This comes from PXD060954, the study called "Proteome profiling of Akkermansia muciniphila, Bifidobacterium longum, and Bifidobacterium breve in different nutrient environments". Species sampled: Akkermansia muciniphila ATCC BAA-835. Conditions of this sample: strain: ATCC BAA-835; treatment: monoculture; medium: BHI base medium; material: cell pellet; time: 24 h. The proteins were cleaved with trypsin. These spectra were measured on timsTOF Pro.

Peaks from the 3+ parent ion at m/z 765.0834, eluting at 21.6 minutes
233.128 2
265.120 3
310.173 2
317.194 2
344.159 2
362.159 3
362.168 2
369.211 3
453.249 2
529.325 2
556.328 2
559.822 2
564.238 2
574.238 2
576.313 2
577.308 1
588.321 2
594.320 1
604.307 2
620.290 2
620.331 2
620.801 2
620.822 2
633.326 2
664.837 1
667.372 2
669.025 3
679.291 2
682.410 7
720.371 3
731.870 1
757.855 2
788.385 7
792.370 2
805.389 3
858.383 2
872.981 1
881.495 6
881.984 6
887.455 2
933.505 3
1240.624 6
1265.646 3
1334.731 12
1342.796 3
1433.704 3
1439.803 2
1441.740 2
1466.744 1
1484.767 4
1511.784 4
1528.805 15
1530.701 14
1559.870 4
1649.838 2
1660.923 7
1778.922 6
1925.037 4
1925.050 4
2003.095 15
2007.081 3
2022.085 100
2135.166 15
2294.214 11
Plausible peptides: {"SALPYTTTDLILANHPVELPK": "tentative", "SAIPYTTTDLILANHPVELPK": "tentative"}
Observed mass: 2292.228 Da
Peaks accounted for (best match): 344.16 [internal PYT-18], 362.17 [internal PYT], 369.21 [b4], 633.33 [b6], 679.29 [internal PYTTTD], 682.41 [y6], 872.98 [y16-17^2], 881.50 [y16^2], 933.51 [y8], 1559.87 [y14], 1660.92 [y15], 1925.04 [y17], 2022.09 [y18], 2135.17 [y19]